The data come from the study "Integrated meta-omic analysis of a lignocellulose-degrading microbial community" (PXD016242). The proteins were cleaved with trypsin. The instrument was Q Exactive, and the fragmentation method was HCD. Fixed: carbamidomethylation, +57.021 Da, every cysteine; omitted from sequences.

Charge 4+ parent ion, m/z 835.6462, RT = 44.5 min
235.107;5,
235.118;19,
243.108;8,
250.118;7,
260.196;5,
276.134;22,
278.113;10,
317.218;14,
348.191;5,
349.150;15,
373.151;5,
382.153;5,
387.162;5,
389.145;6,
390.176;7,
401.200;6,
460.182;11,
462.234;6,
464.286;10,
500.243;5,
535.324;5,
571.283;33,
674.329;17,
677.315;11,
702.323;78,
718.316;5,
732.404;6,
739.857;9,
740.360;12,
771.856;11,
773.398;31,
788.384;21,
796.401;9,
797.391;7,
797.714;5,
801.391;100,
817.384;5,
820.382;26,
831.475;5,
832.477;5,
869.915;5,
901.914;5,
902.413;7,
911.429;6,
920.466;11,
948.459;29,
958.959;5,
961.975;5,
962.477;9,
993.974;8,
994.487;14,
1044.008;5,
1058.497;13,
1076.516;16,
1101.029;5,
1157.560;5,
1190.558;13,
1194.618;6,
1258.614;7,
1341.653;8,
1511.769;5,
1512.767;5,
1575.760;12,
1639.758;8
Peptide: DRDIAMVFQNYALYPHM[Oxidation]TVFDNM[Oxidation]AFGLK
Estimated confidence: 0.99
Explained intensity: 89% | From protein: Maltodextrin import ATP-binding protein MsmX (msmX, L7VTH6) | Protein positions: 75-102 | Organism: Thermoclostridium stercorarium | Precursor neutral mass: 3338.556 Da | Residues the ladder does not order: D1-D3, A12-L13, H16-M17, N22-M23, L27-K28
Identified fragments: {"235.107": "internal-YA", "235.118": "internal-PH", "243.108": "internal-QN", "250.118": "internal-NY-CO", "260.196": "y2", "276.134": "internal-FQ", "278.113": "internal-NY", "317.218": "y3", "348.191": "internal-YAL", "349.150": "internal-NYA", "382.153": "internal-PHM[Oxidation]", "387.162": "b3", "390.176": "internal-FQN", "401.200": "b7++", "462.234": "internal-NYAL", "464.286": "y4", "500.243": "b4", "535.324": "y5", "571.283": "b5", "674.329": "a6", "677.315": "b11++", "702.323": "b6", "732.404": "y7-CH4SO", "739.857": "y13-CH4SO++", "740.360": "y13-CH4SO++ isotope", "771.856": "y13++", "773.398": "a7", "788.384": "y14-CH4SO++", "796.401": "y7", "801.391": "b7", "820.382": "y14++", "869.915": "y15-CH4SO++", "901.914": "y15++", "902.413": "y15++ isotope", "911.429": "y8", "920.466": "a8", "948.459": "b8", "958.959": "b16-H2O++", "961.975": "y17-CH4SO++", "962.477": "y17-CH4SO++ isotope", "993.974": "y17++", "1058.497": "y9", "1076.516": "b9", "1157.560": "y10", "1190.558": "b10", "1194.618": "y11-CH4SO", "1258.614": "y11", "1341.653": "y12-CH4SO", "1575.760": "y14-CH4SO", "1639.758": "y14"}